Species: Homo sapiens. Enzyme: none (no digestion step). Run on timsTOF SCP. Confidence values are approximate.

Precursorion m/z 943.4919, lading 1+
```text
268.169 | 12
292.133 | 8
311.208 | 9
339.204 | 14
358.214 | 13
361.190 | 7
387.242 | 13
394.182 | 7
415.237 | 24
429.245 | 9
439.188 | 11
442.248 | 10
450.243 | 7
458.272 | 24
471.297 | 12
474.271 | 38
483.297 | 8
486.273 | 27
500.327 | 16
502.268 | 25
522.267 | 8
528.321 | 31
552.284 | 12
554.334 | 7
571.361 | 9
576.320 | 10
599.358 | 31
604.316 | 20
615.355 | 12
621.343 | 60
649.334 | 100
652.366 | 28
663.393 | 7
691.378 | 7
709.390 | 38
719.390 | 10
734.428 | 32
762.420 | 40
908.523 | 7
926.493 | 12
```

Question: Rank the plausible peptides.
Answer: YAGPLFIY
Chance of being right: 0.99

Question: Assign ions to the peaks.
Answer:
442.248: y3 +FIY
652.366: y5 +PL
709.390: y6 +G
292.133: b3 +YAG
502.268: b5 +PL
649.334: b6 +F
762.420: b7 +I
474.271: a5
621.343: a6
734.428: a7
926.493: precursor-17
268.169: int. GPL
339.204: int. AGPL
358.214: int. PLF
415.237: int. GPLF
471.297: int. PLFI

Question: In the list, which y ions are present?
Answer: y3, y5 and y6.

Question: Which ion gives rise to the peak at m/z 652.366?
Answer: That peak, m/z 652.366, is y5: the last 5 residues (PLFIY), charge 1+.